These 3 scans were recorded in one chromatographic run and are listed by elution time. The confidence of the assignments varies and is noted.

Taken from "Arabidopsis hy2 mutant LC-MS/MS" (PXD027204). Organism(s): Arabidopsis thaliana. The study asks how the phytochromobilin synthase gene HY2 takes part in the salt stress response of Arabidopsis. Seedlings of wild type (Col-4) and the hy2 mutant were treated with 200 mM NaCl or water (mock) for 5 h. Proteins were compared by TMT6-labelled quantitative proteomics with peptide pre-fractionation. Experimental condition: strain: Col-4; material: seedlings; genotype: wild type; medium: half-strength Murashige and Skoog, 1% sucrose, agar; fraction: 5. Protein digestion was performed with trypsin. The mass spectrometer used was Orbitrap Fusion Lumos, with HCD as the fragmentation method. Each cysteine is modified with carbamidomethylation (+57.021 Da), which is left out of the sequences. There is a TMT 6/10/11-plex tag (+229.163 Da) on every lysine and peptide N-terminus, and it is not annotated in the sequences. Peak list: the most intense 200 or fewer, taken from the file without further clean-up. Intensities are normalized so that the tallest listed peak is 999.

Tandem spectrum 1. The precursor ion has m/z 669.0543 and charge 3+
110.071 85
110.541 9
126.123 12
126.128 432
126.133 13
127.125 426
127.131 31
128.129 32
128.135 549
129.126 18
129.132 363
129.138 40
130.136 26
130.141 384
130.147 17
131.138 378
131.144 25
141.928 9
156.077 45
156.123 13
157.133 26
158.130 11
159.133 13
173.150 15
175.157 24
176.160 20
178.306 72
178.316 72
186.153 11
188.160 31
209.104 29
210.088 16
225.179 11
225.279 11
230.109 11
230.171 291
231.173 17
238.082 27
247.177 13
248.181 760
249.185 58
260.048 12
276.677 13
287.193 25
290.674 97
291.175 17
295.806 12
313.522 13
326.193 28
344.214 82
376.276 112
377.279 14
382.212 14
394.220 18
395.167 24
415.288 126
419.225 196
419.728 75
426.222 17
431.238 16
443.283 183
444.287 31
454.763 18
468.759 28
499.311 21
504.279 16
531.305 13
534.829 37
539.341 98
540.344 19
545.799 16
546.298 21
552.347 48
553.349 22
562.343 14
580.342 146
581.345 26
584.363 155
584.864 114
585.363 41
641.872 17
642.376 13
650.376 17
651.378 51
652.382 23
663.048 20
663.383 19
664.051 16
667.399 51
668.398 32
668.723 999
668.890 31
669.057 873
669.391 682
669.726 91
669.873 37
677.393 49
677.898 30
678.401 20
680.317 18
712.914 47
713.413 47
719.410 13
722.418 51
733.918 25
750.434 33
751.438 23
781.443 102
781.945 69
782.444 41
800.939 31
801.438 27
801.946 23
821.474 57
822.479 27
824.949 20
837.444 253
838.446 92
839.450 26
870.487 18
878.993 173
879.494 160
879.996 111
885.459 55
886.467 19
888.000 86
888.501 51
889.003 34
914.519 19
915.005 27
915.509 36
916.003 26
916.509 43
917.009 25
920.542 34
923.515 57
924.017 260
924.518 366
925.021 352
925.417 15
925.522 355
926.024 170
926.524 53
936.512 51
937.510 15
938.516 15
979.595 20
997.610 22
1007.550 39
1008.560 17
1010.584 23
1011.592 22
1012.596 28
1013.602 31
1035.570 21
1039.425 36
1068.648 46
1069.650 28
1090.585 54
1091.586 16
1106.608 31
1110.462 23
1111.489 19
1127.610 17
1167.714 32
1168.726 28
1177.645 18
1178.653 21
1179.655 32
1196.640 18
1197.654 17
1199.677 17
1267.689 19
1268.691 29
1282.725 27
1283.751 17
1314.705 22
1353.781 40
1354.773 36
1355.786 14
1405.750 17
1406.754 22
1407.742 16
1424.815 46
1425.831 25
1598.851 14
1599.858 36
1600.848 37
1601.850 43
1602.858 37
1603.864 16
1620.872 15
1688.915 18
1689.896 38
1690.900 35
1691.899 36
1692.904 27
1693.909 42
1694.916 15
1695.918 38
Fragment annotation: none made
Proposed sequence: unknown

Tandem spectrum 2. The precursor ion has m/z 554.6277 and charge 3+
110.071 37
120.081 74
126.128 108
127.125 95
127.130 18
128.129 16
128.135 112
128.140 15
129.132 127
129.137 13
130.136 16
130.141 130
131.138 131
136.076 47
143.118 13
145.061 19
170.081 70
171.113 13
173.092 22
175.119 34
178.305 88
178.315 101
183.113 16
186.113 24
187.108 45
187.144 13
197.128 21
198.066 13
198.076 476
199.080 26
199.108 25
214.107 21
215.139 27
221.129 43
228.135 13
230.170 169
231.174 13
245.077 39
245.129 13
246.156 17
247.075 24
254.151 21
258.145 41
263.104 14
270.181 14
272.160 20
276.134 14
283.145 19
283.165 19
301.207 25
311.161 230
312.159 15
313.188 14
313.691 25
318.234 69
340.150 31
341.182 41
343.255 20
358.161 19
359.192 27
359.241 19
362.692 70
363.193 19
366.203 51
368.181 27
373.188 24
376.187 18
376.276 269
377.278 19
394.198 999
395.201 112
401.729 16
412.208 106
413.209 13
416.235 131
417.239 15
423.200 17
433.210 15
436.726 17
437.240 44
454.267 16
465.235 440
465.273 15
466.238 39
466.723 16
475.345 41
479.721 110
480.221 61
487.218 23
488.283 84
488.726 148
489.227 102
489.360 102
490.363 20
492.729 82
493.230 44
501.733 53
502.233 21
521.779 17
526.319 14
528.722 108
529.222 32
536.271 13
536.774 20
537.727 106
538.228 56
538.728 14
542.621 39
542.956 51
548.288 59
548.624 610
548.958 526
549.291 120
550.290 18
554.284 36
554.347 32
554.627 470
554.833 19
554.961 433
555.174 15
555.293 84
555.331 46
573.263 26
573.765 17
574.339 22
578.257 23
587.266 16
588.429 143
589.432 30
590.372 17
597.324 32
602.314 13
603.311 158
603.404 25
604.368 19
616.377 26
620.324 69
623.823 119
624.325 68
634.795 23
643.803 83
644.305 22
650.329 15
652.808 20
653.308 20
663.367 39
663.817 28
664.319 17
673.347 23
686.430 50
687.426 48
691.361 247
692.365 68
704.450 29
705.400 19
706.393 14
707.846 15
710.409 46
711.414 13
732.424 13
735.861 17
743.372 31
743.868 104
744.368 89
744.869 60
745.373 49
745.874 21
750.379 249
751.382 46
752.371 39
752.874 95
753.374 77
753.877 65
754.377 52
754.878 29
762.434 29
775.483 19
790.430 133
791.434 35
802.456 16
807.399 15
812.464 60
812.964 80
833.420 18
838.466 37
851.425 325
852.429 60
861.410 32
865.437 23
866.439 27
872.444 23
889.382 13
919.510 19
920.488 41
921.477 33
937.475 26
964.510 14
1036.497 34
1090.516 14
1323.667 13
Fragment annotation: 376.276 y1, 489.360 y2, 588.429 y3, 872.444 y5, 436.726 y5^2, 521.779 y7^2, 623.823 y9^2, 301.207 b1, 416.235 b2, 620.324 b4, 691.361 b5, 790.430 b6, 921.477 b7, 362.692 y4-17^2, 602.314 b4-18, 673.347 b5-18, 663.367 a5, 762.434 a6, 548.624 parent-18^3, 554.627 parent^3, 228.135 int. GAV, 276.134 int. FGA, 120.081 Imm-F, 230.170 cleaved tag, 126.128 reporter ion, 127.125 reporter ion, 127.130 reporter ion, 128.129 reporter ion, 128.135 reporter ion, 128.140 reporter ion, 129.132 reporter ion, 129.137 reporter ion, 130.136 reporter ion, 130.141 reporter ion, 131.138 reporter ion, 231.174 cleaved tag+i, 363.193 y4-17^2+i, 377.278 y1+i, 417.239 b2+i, 490.363 y2+i, 548.958 parent-18^3+i, 549.291 parent-18^3+2i, 554.961 parent^3+i, 555.293 parent^3+2i, 589.432 y3+i, 624.325 y9^2+i, 692.365 b5+i, 791.434 b6+i
Proposed sequence: ADFGAVMDVLK, carrying a calcium ion in place of two protons (+37.947 Da) at an undetermined site
Chance of being right: 90%

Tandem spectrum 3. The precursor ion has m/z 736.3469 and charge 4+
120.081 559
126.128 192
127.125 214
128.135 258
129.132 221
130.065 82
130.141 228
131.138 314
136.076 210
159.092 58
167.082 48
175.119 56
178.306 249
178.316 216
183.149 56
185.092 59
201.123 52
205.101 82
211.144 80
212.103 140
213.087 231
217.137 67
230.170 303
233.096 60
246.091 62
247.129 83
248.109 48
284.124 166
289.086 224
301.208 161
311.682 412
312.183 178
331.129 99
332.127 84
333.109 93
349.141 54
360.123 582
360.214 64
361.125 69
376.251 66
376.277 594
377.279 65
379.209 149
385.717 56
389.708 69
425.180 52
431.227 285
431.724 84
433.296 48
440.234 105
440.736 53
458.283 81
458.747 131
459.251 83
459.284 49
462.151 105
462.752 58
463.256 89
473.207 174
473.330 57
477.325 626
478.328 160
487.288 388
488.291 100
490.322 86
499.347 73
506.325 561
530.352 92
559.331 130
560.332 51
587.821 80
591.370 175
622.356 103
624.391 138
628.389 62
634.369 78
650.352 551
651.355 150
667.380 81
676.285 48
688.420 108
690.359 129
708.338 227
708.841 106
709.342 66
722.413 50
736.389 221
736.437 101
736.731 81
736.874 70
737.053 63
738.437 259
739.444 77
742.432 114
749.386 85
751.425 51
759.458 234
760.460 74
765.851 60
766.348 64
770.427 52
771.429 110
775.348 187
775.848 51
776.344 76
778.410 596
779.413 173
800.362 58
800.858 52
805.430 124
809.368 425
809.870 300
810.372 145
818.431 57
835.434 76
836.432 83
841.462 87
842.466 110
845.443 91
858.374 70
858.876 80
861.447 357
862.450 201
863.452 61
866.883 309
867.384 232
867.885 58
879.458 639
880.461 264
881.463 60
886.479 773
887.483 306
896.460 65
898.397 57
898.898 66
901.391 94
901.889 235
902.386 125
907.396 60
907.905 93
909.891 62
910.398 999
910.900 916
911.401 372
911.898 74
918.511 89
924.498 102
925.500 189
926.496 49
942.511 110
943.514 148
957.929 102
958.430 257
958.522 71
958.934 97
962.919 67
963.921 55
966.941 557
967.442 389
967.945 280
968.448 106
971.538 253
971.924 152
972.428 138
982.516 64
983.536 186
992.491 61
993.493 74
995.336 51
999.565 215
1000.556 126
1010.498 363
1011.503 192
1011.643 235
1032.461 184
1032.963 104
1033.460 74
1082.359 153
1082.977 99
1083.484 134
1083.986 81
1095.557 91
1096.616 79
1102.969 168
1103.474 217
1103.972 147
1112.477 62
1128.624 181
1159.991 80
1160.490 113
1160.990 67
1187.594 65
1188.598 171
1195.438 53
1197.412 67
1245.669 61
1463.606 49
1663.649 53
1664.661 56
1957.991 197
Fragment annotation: 376.277 y1, 477.325 y2, 624.391 y3, 738.437 y4, 765.851 y10^2, 809.368 y11^2, 866.883 y12^2, 910.398 y13^2, 966.941 y14^2, 1032.461 y15^2, 1082.977 y16^2, 301.208 b1, 487.288 b2, 650.352 b3, 778.410 b4, 879.458 b5, 1010.498 b6, 836.432 y5-17, 982.516 y6-18, 800.362 y11-18^2, 858.374 y12-17^2, 901.391 y13-18^2, 901.889 y13-17^2, 957.929 y14-18^2, 958.430 y14-17^2, 861.447 b5-18, 992.491 b6-18, 622.356 a3, 201.123 int. IS, 205.101 int. TM-28, 233.096 int. TM, 120.081 Imm-F, 136.076 Imm-Y, 159.092 Imm-W, 230.170 cleaved tag, 126.128 reporter ion, 127.125 reporter ion, 128.135 reporter ion, 129.132 reporter ion, 130.141 reporter ion, 131.138 reporter ion, 377.279 y1+i, 478.328 y2+i, 488.291 b2+i, 651.355 b3+i, 739.444 y4+i, 766.348 y10^2+i, 779.413 b4+i, 800.858 y11-18^2+i, 809.870 y11^2+i, 810.372 y11^2+2i, 858.876 y12-17^2+i, 862.450 b5-18+i, 863.452 b5-18+2i, 867.384 y12^2+i, 867.885 y12^2+2i, 880.461 b5+i, 881.463 b5+2i, 902.386 y13-17^2+i, 910.900 y13^2+i, 911.401 y13^2+2i, 911.898 y13^2+3i, 958.934 y14-17^2+i, 967.442 y14^2+i, 967.945 y14^2+2i, 968.448 y14^2+3i, 993.493 b6-18+i, 1011.503 b6+i, 1032.963 y15^2+i, 1033.460 y15^2+2i, 1083.484 y16^2+i, 1083.986 y16^2+2i
Proposed sequence: AWYQTMISDSDYTEFDNFTK with a sodium ion in place of a proton (+21.982 Da); the site is not settled
Chance of being right: 90%